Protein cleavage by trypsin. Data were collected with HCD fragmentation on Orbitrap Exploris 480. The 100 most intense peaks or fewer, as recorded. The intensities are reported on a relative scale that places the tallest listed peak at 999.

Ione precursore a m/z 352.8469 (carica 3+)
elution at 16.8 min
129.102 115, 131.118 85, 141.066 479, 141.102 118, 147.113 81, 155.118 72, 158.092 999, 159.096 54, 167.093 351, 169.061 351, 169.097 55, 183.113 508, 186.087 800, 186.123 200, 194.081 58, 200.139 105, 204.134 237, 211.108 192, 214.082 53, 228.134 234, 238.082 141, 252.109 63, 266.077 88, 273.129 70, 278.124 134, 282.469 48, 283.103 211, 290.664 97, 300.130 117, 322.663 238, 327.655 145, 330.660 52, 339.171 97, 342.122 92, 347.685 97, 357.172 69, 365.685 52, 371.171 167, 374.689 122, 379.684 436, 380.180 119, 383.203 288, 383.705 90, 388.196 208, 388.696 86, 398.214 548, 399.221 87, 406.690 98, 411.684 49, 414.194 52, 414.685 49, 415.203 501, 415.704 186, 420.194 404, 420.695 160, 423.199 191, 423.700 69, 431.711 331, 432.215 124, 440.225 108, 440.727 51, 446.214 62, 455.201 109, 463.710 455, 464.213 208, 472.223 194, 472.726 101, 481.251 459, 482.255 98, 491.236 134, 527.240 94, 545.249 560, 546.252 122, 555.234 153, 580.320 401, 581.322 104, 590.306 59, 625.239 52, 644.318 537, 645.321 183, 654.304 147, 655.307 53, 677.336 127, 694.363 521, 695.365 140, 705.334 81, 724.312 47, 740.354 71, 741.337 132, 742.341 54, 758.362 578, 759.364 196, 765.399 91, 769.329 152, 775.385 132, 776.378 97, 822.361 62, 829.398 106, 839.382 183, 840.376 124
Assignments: y1 +K 147.113 | y2 +G 204.134 | y3 +H[Carbamidomethyl] 398.214 | y4 +M[Oxidation] 545.249 | y4²⁺ 273.129 | y5 +V 644.318 | y5²⁺ 322.663 | y6 +N 758.362 | y6²⁺ 379.684 | y7 +A 829.398 | y7²⁺ 415.203 | y8²⁺ +N 472.223 | b2 +LN 228.134 | y1-H2O 129.102 | y2-H2O 186.123 | y4-CH4SO 481.251 | y4-H2O 527.240 | y5-CH4SO 580.320 | y5-CH4SO²⁺ 290.664 | y6-CH4SO 694.363 | y6-NH3 741.337 | y6-CH4SO²⁺ 347.685 | y6-NH3²⁺ 371.171 | y7-CH4SO 765.399 | y7-CH4SO²⁺ 383.203 | y7-NH3²⁺ 406.690 | y8-CH4SO²⁺ 440.225 | y8-NH3²⁺ 463.710 | b2-NH3 211.108 | a2 200.139 | internal-NAN 300.130 | internal-NVM[Oxidation]H[Carbamidomethyl] 555.234 | y7-CH4SO²⁺+i 383.705 | y3+i 399.221 | y7²⁺+i 415.704 | y8-CH4SO²⁺+i 440.727 | y8-NH3²⁺+i 464.213 | y8²⁺+i 472.726 | y4-CH4SO+i 482.255 | y4+i 546.252 | y5-CH4SO+i 581.322 | y5+i 645.321 | y6-CH4SO+i 695.365 | y6-NH3+i 742.341 | y6+i 759.364
Candidates:
#1 LNANVM[Oxidation]H[Carbamidomethyl]GK: high, 90%
Mods: oxidation on M6 and carbamidomethylation on H7
Molecular formula: C43H73N15O14S
Calculated mass: 1055.5182 Da
Mass error: +0.6 ppm
Explained intensity: 53%
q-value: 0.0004
Measured neutral mass: 1055.519 Da